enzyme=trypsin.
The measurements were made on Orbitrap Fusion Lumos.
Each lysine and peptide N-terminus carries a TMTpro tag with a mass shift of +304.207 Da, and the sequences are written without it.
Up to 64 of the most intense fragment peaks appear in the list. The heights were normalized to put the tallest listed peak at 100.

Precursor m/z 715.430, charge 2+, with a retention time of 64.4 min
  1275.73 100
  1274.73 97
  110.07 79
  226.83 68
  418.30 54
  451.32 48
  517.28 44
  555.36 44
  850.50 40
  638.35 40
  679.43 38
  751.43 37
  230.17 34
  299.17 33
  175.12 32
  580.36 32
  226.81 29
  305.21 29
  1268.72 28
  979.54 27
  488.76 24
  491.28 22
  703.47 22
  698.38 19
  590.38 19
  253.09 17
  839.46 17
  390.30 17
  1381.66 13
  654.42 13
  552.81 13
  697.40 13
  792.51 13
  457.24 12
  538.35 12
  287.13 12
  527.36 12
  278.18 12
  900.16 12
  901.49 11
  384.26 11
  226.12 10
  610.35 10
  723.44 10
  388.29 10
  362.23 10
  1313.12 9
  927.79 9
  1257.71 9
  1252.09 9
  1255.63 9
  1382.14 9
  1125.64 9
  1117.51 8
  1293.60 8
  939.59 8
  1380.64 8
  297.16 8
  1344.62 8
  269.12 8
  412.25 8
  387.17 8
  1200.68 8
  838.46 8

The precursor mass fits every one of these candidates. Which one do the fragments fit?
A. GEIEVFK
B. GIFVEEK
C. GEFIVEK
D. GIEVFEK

The answer is C.

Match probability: 0.99
Annotated peaks:
cleaved tag: 305.21
b1: 362.23
y1: 451.32
b2: 491.28
y2: 580.36
a3: 610.35
b3: 638.35
y3: 679.43
a4: 723.44
b4: 751.43
y4: 792.51
b5: 850.50
y5: 939.59
b6: 979.54